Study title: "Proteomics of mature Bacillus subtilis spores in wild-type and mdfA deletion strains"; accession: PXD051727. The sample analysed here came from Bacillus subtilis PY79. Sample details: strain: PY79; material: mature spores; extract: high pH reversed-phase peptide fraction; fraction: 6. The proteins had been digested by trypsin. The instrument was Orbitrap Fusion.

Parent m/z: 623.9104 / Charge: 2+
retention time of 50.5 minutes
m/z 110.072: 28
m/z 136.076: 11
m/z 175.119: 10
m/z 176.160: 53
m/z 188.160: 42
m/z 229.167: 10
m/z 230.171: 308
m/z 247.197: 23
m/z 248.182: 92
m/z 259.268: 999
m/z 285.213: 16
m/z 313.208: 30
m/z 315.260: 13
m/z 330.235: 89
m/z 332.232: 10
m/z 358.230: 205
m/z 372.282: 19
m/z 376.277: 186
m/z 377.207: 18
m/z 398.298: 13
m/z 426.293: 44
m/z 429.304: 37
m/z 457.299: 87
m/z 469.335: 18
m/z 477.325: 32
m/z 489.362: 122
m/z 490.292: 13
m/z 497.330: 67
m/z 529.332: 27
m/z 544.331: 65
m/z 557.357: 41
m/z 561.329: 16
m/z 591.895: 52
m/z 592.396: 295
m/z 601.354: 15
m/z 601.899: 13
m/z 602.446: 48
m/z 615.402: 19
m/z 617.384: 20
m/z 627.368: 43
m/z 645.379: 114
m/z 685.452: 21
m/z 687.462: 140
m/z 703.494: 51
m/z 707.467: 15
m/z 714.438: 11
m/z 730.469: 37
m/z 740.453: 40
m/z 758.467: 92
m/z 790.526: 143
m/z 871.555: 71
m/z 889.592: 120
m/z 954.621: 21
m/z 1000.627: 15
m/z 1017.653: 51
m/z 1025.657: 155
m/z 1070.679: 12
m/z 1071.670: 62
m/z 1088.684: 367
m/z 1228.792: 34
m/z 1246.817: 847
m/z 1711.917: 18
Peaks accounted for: y1 (376.277), y2 (489.362), y3 (602.446), y4 (703.494), y5 (790.526), y6 (889.592), b1 (358.230), b2 (457.299), b3 (544.331), b4 (645.379), b5 (758.467), b6 (871.555), b4-H2O (627.368), b5-H2O (740.453), a1 (330.235), a2 (429.304), a4 (617.384), a5 (730.469), precursor-NH3++ (615.402), precursor (1246.817), tag ion (230.171)
Candidates:
- (tmt)-QVSTILK(tmt) | almost certain, 99%
Error: +0.0 ppm
Matched intensity: 48%
Backbone bonds with an ion: 6 of 6
Neutral mass: 1245.806 Da